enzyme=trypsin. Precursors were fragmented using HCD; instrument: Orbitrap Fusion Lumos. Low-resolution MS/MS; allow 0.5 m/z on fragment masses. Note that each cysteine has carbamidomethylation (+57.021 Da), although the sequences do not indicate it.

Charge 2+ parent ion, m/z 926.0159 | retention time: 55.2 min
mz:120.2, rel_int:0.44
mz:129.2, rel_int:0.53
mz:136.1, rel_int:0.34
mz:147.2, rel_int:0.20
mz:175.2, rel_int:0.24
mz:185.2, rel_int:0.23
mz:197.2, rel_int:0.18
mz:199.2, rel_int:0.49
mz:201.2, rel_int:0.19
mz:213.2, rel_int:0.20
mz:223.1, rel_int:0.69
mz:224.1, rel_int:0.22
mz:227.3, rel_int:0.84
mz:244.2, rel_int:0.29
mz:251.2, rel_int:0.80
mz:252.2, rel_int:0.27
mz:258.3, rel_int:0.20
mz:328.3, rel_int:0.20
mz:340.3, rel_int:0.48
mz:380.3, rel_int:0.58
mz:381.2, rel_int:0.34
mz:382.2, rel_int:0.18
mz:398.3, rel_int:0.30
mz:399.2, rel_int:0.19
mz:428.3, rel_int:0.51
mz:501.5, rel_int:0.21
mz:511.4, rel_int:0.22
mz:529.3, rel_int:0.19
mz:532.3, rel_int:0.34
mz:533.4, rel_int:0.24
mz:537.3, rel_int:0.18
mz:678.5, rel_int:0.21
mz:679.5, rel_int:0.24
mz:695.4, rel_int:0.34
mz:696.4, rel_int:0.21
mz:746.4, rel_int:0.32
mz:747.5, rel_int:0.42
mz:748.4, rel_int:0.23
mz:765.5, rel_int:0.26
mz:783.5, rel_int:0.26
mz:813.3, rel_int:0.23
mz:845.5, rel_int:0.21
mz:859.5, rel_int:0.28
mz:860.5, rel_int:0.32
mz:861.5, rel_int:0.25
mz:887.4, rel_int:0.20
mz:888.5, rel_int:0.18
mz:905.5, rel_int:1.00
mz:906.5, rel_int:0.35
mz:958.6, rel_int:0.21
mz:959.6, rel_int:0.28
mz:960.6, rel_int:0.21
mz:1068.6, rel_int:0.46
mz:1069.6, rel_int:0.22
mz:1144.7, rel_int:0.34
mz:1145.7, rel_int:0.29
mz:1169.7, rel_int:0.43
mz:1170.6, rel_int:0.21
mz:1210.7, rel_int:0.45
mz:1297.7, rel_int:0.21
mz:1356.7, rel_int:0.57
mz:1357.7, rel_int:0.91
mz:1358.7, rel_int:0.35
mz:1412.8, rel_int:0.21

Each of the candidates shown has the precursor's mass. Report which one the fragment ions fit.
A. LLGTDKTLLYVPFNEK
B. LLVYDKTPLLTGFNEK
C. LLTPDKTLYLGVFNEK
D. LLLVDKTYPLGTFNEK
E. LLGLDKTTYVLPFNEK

Result: D, LLLVDKTYPLGTFNEK. Matches (b and y ions) = 4 for A, 5 for B, 5 for C, 12 for D and 5 for E.

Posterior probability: 99%
Labelled peaks: 905.5 -> y8, 227.3 -> b2, 129.2 -> y1-H2O, 199.2 -> a2, 340.3 -> b3, 1068.6 -> y9, 120.2 -> immonium F, 1169.7 -> y10, 906.5 -> y8 iso1, 136.1 -> immonium Y, 695.4 -> y6, 765.5 -> b7-H2O, 783.5 -> b7, 813.3 -> y14 2+, 1069.6 -> y9 iso1, 1170.6 -> y10 iso1, 1297.7 -> y11, 1412.8 -> y12, 258.3 -> y2-H2O, 147.2 -> y1, 537.3 -> y4